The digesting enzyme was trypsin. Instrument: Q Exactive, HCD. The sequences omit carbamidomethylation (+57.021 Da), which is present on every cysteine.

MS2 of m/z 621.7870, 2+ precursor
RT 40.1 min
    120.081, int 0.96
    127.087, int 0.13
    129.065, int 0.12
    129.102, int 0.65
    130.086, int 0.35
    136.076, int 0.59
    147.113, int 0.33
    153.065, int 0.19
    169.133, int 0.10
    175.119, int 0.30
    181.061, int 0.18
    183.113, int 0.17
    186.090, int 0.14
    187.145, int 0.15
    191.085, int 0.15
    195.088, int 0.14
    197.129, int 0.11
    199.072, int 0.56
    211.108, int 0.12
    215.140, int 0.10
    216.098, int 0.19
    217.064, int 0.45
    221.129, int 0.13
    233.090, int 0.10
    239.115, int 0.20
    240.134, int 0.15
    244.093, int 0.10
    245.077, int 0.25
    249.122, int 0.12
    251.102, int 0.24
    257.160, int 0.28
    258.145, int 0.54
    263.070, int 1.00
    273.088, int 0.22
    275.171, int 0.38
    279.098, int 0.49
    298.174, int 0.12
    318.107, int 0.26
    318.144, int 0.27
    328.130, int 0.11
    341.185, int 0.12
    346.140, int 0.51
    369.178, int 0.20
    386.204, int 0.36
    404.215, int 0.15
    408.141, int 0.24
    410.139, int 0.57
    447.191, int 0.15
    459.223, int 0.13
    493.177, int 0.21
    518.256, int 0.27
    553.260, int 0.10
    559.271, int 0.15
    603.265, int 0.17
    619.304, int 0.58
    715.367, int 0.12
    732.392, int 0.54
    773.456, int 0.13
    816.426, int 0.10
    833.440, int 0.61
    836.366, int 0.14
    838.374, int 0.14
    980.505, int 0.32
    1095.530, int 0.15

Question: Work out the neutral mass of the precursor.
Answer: 1241.559 Da, where the mass equals 2 times (m/z − 1.00728).

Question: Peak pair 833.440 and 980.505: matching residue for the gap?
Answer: The two peaks differ by 147.065; this matches phenylalanine (F), residue mass 147.068.

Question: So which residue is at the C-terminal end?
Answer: Lysine (K)

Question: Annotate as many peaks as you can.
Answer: y1 (147.113), y2 (275.171), y3 (404.215), y4 (518.256), y5 (619.304), y6 (732.392), y7 (833.440), y8 (980.505), y9 (1095.530), b2 (263.070), b3 (410.139), y1-H2O (129.102), y1-NH3 (130.086), y2-H2O (257.160), y2-NH3 (258.145), y3-H2O (386.204), y6-NH3 (715.367), b2-CH4SO (199.072), b3-CH4SO (346.140), b4-CH4SO (447.191), b4-H2O (493.177), internal-TL-CO (187.145), internal-TL-H2O (197.129), internal-TL (215.140), internal-TN (216.098), internal-FT-CO (221.129), internal-NE (244.093), internal-FT (249.122), Imm-F (120.081)

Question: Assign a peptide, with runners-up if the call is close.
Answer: M(+15.99)DFTLTNEQK
Conf.: confident, 99%

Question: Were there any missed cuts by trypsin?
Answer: Zero missed sites.

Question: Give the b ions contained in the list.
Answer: b2 and b3.